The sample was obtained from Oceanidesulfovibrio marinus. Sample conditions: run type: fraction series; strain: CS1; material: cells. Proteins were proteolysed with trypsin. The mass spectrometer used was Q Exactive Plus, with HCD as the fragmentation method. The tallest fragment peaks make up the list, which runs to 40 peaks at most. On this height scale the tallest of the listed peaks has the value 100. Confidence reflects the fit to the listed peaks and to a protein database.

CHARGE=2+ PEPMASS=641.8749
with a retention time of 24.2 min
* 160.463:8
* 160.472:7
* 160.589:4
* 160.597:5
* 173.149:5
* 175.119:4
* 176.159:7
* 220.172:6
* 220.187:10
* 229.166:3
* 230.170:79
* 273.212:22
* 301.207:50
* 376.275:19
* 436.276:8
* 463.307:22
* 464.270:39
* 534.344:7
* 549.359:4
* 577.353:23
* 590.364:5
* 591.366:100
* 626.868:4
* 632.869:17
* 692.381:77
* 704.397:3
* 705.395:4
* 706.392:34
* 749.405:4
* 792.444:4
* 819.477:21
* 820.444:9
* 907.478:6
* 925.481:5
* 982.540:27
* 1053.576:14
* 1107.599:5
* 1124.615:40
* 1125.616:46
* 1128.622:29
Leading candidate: (tmt)-AYEINSK(tmt)
How sure: very strong
Modifications: a TMT 6/10/11-plex tag on the N-terminus and a TMT 6/10/11-plex tag on K7
Precursor error: +1.4 ppm
Intensity explained: 48%
Bond coverage: 5 of 6
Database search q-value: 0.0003
Neutral mass: 1281.735 Da
Stretches of unproven order: E3-I4
Ion assignments:
* 160.463:8 <?>
* 160.472:7 <?>
* 160.589:4 <?>
* 160.597:5 <?>
* 173.149:5 <?>
* 175.119:4 <?>
* 176.159:7 <?>
* 220.172:6 <?>
* 220.187:10 <?>
* 229.166:3 <?>
* 230.170:79 <tag ion>
* 273.212:22 <a1>
* 301.207:50 <b1>
* 376.275:19 <y1>
* 436.276:8 <a2>
* 463.307:22 <y2>
* 464.270:39 <b2>
* 534.344:7 <?>
* 549.359:4 <?>
* 577.353:23 <y3>
* 590.364:5 <?>
* 591.366:100 <?>
* 626.868:4 <?>
* 632.869:17 <precursor-H2O 2+>
* 692.381:77 <?>
* 704.397:3 <?>
* 705.395:4 <?>
* 706.392:34 <b4>
* 749.405:4 <?>
* 792.444:4 <a5>
* 819.477:21 <y5>
* 820.444:9 <b5>
* 907.478:6 <b6>
* 925.481:5 <?>
* 982.540:27 <y6>
* 1053.576:14 <?>
* 1107.599:5 <?>
* 1124.615:40 <?>
* 1125.616:46 <?>
* 1128.622:29 <?>